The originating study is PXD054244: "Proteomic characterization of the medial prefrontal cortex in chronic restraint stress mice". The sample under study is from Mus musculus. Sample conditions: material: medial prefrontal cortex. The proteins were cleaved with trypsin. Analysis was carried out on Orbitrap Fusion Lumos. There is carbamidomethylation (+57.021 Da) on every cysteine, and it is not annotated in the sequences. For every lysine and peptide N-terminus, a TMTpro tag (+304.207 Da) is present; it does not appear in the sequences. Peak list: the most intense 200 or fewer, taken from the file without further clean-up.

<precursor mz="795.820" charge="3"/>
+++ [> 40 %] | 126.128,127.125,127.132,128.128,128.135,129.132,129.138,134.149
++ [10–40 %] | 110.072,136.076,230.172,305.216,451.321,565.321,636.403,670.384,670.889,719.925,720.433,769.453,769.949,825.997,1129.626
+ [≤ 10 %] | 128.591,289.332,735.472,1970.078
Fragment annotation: 451.32 = y1 +K | 636.40 = y3 +AN | 735.47 = y4 +V | 1129.63 = b7 | 565.32 = b7²⁺ | 670.38 = b9²⁺ +LP | 719.93 = b10²⁺ +V | 769.45 = b11²⁺ +V | 826.00 = b12²⁺ +I | 305.22 = tag ion | 126.13 = tag reporter | 127.13 = tag reporter | 127.13 = tag reporter | 128.13 = tag reporter | 128.14 = tag reporter | 129.13 = tag reporter | 129.14 = tag reporter | 134.15 = tag reporter | 670.89 = b9²⁺ M+1 | 720.43 = b10²⁺ M+1 | 769.95 = b11²⁺ M+1
Top hit: LLDRDPDLPVVIVANK [0.90]
Chemical formula: C96[13C]14H187N23[15N]4O30; Bonds covered: 7 of 15; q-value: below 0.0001; From protein: ADP-ribosylation factor-like protein 10 (Arl10, Q9QXJ4); Measured neutral mass: 2384.438 Da; Residues the ladder does not order: L1-D7, L8-P9, A14-N15